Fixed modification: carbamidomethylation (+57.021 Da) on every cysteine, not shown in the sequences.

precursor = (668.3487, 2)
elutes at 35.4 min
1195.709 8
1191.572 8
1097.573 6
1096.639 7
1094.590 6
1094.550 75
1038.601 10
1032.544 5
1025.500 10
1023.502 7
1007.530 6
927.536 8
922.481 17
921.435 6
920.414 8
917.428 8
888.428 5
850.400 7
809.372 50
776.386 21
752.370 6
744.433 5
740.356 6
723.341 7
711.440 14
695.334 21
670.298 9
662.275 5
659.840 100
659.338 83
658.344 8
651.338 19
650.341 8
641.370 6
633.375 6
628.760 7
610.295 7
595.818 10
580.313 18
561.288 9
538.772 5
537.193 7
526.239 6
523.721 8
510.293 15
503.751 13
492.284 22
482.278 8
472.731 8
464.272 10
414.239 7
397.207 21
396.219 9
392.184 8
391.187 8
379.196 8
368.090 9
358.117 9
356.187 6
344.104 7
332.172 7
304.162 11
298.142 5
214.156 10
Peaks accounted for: {"214.156": "a2+", "304.162": "y2+", "392.184": "int(DYL)", "396.219": "b4-H2O+", "397.207": "b4-NH3+", "414.239": "b4+", "503.751": "y8-NH3++", "510.293": "b5-NH3+", "538.772": "y9-H2O++", "580.313": "y4+", "641.370": "b6+", "659.338": "precursor-H2O++", "659.840": "precursor-NH3++", "695.334": "y5+", "809.372": "y6+", "922.481": "y7+", "1023.502": "y8+", "1032.544": "b9+", "1094.550": "y9+"}
Call: QIATLNDYLER
Certainty: 0.99
Competing matches: n/a
PTMs: none | Chemical formula: C58H94N16O20 | Error: -0.1 ppm | Share of listed intensity explained: 56% | Source protein: Release factor glutamine methyltransferase (prmC, Q9A9T7) | Organism: Caulobacter vibrioides | Measured neutral mass: 1334.683 Da | Residues whose order the peaks leave open: Q1-I2, Y8-L9, E10-R11

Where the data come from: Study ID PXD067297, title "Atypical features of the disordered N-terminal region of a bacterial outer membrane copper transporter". The sample was taken from Caulobacter vibrioides NA1000. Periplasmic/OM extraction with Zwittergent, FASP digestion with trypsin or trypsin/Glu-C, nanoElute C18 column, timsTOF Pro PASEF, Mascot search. Recorded for this sample: strain: NA1000; medium: PYE. Peptides were produced with trypsin as the protease. The measurements were made on timsTOF Pro.